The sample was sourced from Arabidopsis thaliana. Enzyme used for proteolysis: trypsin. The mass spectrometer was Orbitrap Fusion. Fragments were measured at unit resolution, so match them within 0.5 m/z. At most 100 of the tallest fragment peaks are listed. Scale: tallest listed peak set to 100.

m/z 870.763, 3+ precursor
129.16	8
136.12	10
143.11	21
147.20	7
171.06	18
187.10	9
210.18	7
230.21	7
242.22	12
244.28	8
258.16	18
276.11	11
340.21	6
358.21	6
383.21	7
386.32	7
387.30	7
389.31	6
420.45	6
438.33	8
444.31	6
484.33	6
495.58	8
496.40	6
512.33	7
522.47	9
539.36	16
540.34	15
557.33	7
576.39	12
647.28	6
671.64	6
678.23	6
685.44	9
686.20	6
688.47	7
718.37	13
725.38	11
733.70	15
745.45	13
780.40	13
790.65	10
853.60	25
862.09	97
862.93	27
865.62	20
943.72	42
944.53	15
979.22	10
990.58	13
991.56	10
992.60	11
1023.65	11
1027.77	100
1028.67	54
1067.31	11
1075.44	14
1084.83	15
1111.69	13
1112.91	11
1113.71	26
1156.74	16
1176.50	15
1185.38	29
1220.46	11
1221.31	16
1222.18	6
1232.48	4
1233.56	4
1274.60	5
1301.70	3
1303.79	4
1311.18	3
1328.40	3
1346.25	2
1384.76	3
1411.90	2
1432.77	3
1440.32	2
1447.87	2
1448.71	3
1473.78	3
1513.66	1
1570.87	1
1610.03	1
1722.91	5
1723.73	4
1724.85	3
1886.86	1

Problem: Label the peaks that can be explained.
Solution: 147.20 (y1+ +K); 276.11 (y2+ +E); 576.39 (y5+ +GKD); 780.40 (y7+ +GF); 990.58 (y9+ +PL); 1610.03 (y15+); 1722.91 (y16+ +P[Oxidation]); 862.09 (y16++); 943.72 (y17++ +Y); 979.22 (y18++ +A); 1027.77 (y19++ +P); 685.44 (y19+++); 1084.83 (y20++ +N); 1156.74 (y22++ +SG); 1185.38 (y23++ +G); 790.65 (y23+++); 1220.46 (y24++ +A); 171.06 (b2+ +GL); 242.22 (b3+ +A); 386.32 (b5+ +GS); 557.33 (b7+ +GN); 725.38 (b9+ +PA); 1232.48 (b25++); 129.16 (y1-H2O+); 258.16 (y2-H2O+); 1233.56 (y11-H2O+); 1075.44 (y20-H2O++); 539.36 (b7-H2O+); 143.11 (a2+); 358.21 (a5+); 136.12 (imm. Y); 991.56 (y9+ 13C); 1723.73 (y16+ 13C)

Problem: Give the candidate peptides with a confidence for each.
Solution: GLAGSGNPAYP[Oxidation]GGPFFNPLGFGKDEK - 85%

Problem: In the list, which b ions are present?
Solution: b2, b3, b5, b7, b9 and b25.